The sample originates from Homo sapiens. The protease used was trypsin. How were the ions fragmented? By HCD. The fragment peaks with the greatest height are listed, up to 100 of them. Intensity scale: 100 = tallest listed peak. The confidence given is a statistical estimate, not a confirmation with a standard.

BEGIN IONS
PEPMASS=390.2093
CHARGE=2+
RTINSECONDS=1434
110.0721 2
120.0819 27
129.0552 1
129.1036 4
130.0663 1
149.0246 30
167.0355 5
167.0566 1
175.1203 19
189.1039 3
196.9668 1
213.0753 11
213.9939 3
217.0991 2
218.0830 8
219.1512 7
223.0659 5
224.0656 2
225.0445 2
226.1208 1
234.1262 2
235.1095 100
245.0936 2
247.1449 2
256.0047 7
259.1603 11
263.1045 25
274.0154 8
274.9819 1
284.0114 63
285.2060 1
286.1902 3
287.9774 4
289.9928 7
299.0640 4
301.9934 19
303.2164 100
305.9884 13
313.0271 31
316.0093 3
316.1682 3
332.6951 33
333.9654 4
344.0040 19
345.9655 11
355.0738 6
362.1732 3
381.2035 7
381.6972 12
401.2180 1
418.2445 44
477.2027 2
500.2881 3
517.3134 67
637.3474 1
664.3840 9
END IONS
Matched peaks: 175.1203 is y1, 303.2164 is y2, 418.2445 is y3, 517.3134 is y4, 259.1603 is y4^2, 664.3840 is y5, 332.6951 is y5^2, 263.1045 is b2, 362.1732 is b3, 477.2027 is b4, 285.2060 is y2-H2O, 286.1902 is y2-NH3, 401.2180 is y3-NH3, 500.2881 is y4-NH3, 245.0936 is b2-H2O, 235.1095 is a2, 381.2035 is p-H2O^2, 381.6972 is p-NH3^2, 219.1512 is internal FV-CO, 247.1449 is internal FV, 120.0819 is Imm-F
Best candidate: N(deam)FVDKR
Confidence: almost certain, 99%
Modified residues: deamidation on N1; Formula: C34H54N10O11; Monoisotopic mass: 778.3974 Da; Bond coverage: 5 of 5; Protein: Protein-arginine deiminase type-3 (PADI3, Q9ULW8); Residues: 132-137; Species: Homo sapiens; Residues the ladder does not order: none